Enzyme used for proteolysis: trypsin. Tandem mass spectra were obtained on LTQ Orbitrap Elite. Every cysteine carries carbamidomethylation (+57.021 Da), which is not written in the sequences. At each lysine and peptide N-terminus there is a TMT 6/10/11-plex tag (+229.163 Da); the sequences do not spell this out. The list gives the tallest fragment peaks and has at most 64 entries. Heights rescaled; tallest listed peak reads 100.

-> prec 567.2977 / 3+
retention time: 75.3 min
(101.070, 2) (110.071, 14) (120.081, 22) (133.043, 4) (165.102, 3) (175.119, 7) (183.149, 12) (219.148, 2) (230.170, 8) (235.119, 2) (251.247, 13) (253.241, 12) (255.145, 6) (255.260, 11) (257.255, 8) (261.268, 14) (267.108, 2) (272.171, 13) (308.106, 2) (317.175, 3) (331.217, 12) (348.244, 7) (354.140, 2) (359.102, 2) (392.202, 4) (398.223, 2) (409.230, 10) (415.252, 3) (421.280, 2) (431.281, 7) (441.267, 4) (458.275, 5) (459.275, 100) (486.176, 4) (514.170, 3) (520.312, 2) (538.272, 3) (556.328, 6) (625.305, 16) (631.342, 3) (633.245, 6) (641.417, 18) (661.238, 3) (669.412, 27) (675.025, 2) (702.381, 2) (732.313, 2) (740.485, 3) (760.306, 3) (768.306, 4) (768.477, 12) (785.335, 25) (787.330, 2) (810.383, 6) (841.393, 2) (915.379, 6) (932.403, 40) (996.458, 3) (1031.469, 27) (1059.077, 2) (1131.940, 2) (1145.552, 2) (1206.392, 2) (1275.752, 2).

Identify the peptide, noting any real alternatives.
* TQPIVFCSEHPR (99%)

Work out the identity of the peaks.
459.275 → b2
932.403 → y7
1031.469 → y8
669.412 → b4
785.335 → y6
120.081 → immonium F
641.417 → a4
625.305 → y5
110.071 → immonium H
272.171 → y2
331.217 → b1
768.477 → b5
409.230 → y3
230.170 → cleaved tag
431.281 → a2
175.119 → y1
255.145 → y2-NH3
556.328 → b3
915.379 → y7-NH3
441.267 → b2-H2O
392.202 → y3-NH3
133.043 → immonium C(cam)
768.306 → y6-NH3
538.272 → y4
740.485 → a5
514.170 → internal CSEH
267.108 → internal EH
308.106 → internal FC
235.119 → internal HP
101.070 → immonium Q
354.140 → internal SEH
Further peaks fit a co-eluting peptide: ICQAWGSQEPHR, 3+, precursor 566.62. Ions: b3 631.342, b4 702.381, y7 810.383, y8 996.458